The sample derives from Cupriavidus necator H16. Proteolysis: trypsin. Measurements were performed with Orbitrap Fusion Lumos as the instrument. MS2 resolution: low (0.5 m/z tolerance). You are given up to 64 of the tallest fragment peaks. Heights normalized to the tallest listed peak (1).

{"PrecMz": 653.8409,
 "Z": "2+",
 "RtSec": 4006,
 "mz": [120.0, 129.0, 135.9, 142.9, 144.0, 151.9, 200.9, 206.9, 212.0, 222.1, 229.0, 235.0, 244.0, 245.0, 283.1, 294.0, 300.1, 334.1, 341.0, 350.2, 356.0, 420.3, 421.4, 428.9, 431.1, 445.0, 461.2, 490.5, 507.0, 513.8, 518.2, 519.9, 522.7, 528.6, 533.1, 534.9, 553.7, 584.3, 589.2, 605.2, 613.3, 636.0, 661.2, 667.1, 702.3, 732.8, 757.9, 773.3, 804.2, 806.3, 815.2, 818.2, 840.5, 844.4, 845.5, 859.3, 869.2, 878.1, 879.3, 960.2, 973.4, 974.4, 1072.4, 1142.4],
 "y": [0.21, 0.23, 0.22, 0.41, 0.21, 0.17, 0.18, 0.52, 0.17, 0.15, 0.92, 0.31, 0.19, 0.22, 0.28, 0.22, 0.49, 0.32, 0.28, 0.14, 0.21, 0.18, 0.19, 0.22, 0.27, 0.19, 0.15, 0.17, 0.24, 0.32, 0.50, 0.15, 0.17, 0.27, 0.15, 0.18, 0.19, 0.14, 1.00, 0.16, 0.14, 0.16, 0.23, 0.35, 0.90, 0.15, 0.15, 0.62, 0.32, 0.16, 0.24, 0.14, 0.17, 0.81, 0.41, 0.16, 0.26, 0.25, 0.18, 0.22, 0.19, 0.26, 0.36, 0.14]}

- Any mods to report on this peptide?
  No modification to report.

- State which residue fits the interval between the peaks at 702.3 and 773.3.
  The gap equals 71.0 and corresponds to alanine (A), which has a residue mass of 71.0.

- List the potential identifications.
  AYVEAALASQQR, 0.99

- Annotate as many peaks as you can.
  589.2  y5
702.3  y6
844.4  y8
773.3  y7
206.9  a2
518.2  y4
845.5  y8 13C
1072.4  y10
334.1  b3
235.0  b2
431.1  y3
135.9  imm. Y
973.4  y9
605.2  b6

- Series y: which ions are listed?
  y3, y4, y5, y6, y7, y8, y9 and y10.

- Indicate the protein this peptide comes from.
  CTP synthase (pyrG, Q0KCE5), residues 536 to 547.

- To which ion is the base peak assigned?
  The signal at m/z 589.2 is annotated y5: the last 5 residues (ASQQR), charge 1+.

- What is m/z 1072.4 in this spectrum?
  Peak m/z 1072.4 -> y10: the last 10 residues (VEAALASQQR), charge 1+.